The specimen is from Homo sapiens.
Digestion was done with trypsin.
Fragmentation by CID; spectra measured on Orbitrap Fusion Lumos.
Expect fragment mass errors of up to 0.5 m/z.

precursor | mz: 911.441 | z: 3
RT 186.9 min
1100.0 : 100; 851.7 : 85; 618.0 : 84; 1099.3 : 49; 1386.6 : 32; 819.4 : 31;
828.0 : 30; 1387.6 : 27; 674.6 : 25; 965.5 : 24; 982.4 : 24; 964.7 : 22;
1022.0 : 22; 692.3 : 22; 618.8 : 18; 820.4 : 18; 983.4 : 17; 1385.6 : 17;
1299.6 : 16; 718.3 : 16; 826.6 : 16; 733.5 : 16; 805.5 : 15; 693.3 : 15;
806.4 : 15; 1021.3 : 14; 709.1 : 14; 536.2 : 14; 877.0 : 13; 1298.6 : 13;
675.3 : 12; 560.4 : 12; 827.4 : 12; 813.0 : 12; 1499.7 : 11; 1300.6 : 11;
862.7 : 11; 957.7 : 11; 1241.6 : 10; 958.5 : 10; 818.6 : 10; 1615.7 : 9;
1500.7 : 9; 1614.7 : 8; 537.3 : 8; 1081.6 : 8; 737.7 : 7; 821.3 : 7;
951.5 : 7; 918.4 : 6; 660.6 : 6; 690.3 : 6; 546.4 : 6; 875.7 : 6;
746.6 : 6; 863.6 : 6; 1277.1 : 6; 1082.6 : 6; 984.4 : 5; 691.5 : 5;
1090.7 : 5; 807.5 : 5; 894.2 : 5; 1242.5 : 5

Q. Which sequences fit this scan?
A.
1) [TMT6plex]-SEMIEYHDISGC[Carbamidomethyl]YILRPWAY (confidence 99%)

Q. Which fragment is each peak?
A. 536.2: y4, 560.4: b7++, 618.0: b8++, 674.6: b9++, 675.3: y5-NH3, 690.3: b4, 692.3: y5, 746.6: b11++, 805.5: y6, 819.4: b5, 820.4: b5 isotope, 826.6: b12++, 918.4: y7, 957.7: y15++, 964.7: b14++, 982.4: b6, 983.4: b6 isotope, 1021.3: b15++, 1022.0: y16++, 1081.6: y8, 1082.6: y8 isotope, 1099.3: b16++, 1241.6: y9, 1242.5: y9 isotope, 1298.6: y10, 1385.6: y11

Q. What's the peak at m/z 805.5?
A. m/z: 805.5 | Ion: y6 | Description: the last 6 residues (LRPWAY), charge 1+

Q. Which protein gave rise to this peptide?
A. Bifunctional glutamate/proline--tRNA ligase (EPRS1, P07814), residues 1035 to 1054.

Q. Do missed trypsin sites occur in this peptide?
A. No missed cleavages.

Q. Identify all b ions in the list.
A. b4, b5, b6, b7, b8, b9, b11, b12, b14, b15 and b16.